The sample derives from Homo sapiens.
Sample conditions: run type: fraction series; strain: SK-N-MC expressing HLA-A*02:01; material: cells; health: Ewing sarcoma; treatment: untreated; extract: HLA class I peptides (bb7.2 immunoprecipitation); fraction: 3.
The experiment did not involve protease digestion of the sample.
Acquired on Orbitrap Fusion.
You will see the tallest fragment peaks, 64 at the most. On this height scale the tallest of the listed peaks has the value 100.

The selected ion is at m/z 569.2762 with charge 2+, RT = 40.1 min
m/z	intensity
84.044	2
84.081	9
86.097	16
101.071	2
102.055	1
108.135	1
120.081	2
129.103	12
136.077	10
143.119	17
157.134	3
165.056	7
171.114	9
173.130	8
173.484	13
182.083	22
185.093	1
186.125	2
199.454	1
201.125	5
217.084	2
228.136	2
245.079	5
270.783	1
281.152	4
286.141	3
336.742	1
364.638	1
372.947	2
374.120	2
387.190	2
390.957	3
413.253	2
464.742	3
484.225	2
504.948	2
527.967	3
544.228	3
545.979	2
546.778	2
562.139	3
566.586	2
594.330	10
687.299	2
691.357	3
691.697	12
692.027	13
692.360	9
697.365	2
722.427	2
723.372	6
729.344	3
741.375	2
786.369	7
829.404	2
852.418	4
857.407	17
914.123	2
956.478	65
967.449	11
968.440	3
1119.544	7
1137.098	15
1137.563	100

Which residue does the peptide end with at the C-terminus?
Y (tyrosine).

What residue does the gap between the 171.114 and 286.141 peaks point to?
Spacing 115.027 -> aspartate (D), residue mass 115.027.

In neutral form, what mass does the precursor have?
The expression (m/z − 1.00728) × 2 evaluates to 1136.538 Da.

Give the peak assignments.
182.083 [y1]; 281.152 [y2]; 594.330 [y6]; 723.372 [y7]; 852.418 [y8]; 967.449 [y9]; 484.225 [y9^2+]; 171.114 [b2]; 286.141 [b3]; 544.228 [b5]; 729.344 [b7]; 786.369 [b8]; 857.407 [b9]; 956.478 [b10]; 143.119 [a2]; 186.125 [internal GK]; 217.084 [internal DE-CO]; 228.136 [internal GAV]; 245.079 [internal DE]; 374.120 [internal DEE]; 84.044 [E-H2O immonium]; 84.081 [K-NH3 immonium]; 86.097 [L/I immonium]; 102.055 [E immonium]; 136.077 [Y immonium]

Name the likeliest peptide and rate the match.
GLDEEGKGAVY, 0.99

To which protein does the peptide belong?
Proteasome subunit beta type-1 (PSMB1, P20618), residues 140 to 150.